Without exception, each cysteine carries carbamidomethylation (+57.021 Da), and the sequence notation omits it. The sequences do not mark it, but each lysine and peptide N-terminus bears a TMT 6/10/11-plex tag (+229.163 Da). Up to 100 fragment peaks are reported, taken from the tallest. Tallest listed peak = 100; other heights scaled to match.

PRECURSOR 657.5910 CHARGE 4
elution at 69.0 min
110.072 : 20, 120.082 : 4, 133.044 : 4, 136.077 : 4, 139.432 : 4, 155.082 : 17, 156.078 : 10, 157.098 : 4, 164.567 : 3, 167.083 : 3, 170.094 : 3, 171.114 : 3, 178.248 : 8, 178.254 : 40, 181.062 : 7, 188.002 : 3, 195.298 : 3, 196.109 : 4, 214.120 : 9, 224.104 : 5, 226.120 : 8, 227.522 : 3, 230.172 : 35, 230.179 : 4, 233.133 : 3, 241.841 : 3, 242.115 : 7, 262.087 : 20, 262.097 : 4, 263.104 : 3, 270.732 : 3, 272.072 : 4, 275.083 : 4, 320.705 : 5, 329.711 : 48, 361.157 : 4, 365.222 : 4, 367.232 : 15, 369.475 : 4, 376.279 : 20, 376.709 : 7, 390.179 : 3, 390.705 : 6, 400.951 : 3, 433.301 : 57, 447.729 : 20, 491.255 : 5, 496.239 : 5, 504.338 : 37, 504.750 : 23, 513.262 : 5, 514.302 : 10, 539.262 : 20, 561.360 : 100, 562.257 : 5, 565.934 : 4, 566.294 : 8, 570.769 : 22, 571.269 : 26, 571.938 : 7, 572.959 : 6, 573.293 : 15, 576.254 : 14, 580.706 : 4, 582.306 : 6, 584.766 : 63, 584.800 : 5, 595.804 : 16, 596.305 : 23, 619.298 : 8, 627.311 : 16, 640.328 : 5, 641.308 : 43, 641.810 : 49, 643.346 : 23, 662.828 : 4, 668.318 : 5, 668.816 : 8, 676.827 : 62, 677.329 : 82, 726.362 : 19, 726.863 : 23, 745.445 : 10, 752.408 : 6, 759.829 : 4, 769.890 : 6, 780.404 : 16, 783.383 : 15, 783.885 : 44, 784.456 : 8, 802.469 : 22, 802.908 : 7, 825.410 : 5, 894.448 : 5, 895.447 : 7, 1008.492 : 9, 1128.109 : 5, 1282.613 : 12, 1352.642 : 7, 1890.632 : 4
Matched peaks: 376.279: y1 +K, 433.301: y2 +G, 504.338: y3 +A, 561.360: y4 +G, 329.711: y5(2+) +P, 745.445: y6 +S, 802.469: y7 +G, 367.232: b1 +H, 514.302: b2 +F, 643.346: b3 +E, 780.404: b4 +H, 390.705: b4(2+), 894.448: b5 +N, 447.729: b5(2+), 1008.492: b6 +N, 504.750: b6(2+), 584.766: b7(2+) +C, 390.179: b7(3+), 641.308: b8(2+) +L, 1352.642: b9 +A, 676.827: b9(2+), 726.362: b10(2+) +V, 783.383: b11(2+) +N, 784.456: y7-18, 496.239: b6-17(2+), 576.254: b7-17(2+), 668.318: b9-17(2+), 752.408: a4, 155.082: internal PG, 171.114: internal AV, 214.120: internal VN, 224.104: internal GSP-18, 226.120: internal PGA, 242.115: internal GSP, 262.087: internal NM(+15.99), 275.083: internal NC, 361.157: internal VNM(+15.99), 110.072: imm(H), 120.082: imm(F), 133.044: imm(C(cam)), 230.172: cleaved tag, 641.810: b8(2+)+i, 668.816: b9-17(2+)+i, 677.329: b9(2+)+i, 726.863: b10(2+)+i
Putative peptide: HFEHNNCLAVNM(+15.99)IGSPGAGK
Confidence: near certain
Precursor error: +7.6 ppm | Cleavages seen: 18 of 19 | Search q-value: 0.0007 | Protein's organism: Desulfitobacterium hafniense | Measured neutral mass: 2626.335 Da

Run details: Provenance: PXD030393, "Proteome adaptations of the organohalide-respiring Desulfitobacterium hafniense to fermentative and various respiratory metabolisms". Source organism: Desulfitobacterium hafniense DCB-2. Sample details: strain: DCB-2; material: cells; extract: OFF-Gel peptide fraction; fraction: 10. The protein sample was treated with trypsin for digestion. Spectra were acquired by HCD fragmentation; the instrument was Orbitrap Fusion Lumos.